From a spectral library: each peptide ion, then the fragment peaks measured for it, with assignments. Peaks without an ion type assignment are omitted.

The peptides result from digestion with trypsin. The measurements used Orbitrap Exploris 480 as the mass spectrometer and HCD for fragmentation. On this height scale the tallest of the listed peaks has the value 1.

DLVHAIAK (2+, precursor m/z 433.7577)
```
110.071|0.250 <imm H>
129.102|0.471 <y1-H2O>
130.086|0.434 <y1-NH3>
147.113|0.500 <y1>
201.123|1.000 <a2>
218.149|0.168 <y2>
229.118|0.517 <b2>
270.167|0.103 <y5++>
308.171|0.082 <int. VHA>
319.703|0.108 <y6++>
322.187|0.090 <int. HAI>
331.234|0.088 <y3>
393.224|0.086 <int. HAIA>
402.272|0.227 <y4>
421.256|0.068 <int. LVHA>
465.245|0.102 <b4>
536.282|0.165 <b5>
539.330|0.518 <y5>
638.401|0.435 <y6>
649.368|0.137 <b6>
720.408|0.106 <b7>
```
P(correct): 98%

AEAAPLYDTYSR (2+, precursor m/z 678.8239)
```
102.055|0.038 <imm E>
143.081|0.030 <int. AA>
173.092|0.166 <a2>
175.119|0.053 <y1>
183.149|0.064 <int. PL-CO>
201.087|0.344 <b2>
211.144|0.058 <int. PL>
244.129|0.065 <a3>
254.113|0.022 <b3-H2O>
272.124|0.565 <b3>
315.166|0.069 <a4>
343.159|0.104 <b4>
507.747|0.217 <y8++>
526.263|0.066 <y4>
543.269|0.030 <y9++>
641.290|0.072 <y5>
804.351|0.192 <y6>
917.436|0.094 <y7>
1014.488|1.000 <y8>
1085.524|0.073 <y9>
1156.561|0.125 <y10>
```
P(correct): 99%

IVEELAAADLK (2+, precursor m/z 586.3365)
```
102.055|0.091 <imm E>
129.102|0.371 <y1-H2O>
130.086|0.109 <y1-NH3>
147.113|0.243 <y1>
185.165|0.988 <a2>
213.159|0.476 <b2>
260.196|0.129 <y2>
314.207|0.096 <a3>
342.203|0.076 <b3>
375.224|0.070 <y3>
446.260|0.087 <y4>
471.244|0.090 <b4>
517.299|0.196 <y5>
588.334|0.300 <y6>
701.421|0.263 <y7>
830.473|0.234 <y8>
941.486|0.112 <y9-H2O>
959.504|1.000 <y9>
1058.569|0.170 <y10>
```
P(correct): 90%

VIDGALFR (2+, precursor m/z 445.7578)
```
120.081|0.418 <imm F>
157.133|0.037 <int. AL-CO>
175.119|0.092 <y1>
185.129|0.021 <int. AL>
185.165|0.686 <a2>
201.123|0.092 <int. ID-CO>
213.159|0.143 <b2>
229.117|0.032 <int. ID>
244.093|0.032 <int. DGA>
305.162|0.028 <y2-NH3>
322.187|0.022 <y2>
328.187|0.019 <b3>
357.176|0.018 <int. IDGA>
435.272|0.027 <y3>
563.330|0.297 <y5>
660.352|0.025 <y6-H2O>
661.332|0.027 <y6-NH3>
678.356|1.000 <y6>
791.440|0.142 <y7>
```
P(correct): 99%